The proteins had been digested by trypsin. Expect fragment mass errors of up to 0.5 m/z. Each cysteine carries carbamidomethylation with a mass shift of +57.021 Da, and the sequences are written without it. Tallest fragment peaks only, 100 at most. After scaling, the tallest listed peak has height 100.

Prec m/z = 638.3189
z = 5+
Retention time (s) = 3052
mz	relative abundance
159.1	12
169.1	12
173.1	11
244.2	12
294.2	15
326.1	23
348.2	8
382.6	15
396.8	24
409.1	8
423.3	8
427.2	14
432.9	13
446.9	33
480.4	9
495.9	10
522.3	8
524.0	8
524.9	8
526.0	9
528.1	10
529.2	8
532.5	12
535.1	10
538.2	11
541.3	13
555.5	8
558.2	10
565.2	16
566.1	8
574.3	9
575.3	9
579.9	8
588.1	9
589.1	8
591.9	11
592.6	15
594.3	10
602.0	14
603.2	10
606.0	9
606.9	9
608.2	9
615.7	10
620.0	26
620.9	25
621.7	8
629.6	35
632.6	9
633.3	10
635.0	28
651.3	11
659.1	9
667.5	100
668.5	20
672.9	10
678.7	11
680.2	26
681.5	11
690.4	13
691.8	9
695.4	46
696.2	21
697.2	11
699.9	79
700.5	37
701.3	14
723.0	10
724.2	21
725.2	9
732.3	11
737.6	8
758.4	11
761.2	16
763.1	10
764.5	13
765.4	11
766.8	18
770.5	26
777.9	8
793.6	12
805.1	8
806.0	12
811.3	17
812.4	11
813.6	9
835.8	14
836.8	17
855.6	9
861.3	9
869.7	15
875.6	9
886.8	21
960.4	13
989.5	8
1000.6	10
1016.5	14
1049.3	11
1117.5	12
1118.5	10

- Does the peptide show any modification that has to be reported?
  Modifications to report: none.

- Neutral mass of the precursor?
  3186.558 Da, from (m/z − 1.00728) × 5.

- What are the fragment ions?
  - 764.5: y7
- 724.2: y15++
- 629.6: y19+++
- 1000.6: y20++ +L
- 1049.3: y21++ +P
- 699.9: y21+++
- 427.2: b3 +CEH
- 695.4: b6 +PGN
- 348.2: b6++
- 396.8: b7++ +P
- 423.3: y4-NH3
- 989.5: y10-H2O
- 409.1: b3-H2O
- 960.4: b9-H2O
- 667.5: y20+++ or y14++
- 635.0: prec-H2O^5
- 696.2: b6 isotope

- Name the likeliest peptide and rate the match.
  CEHPGNPVSLPLDTSHLPTAGDGAARPAPPR
Certainty: confident, 99%
Next best: none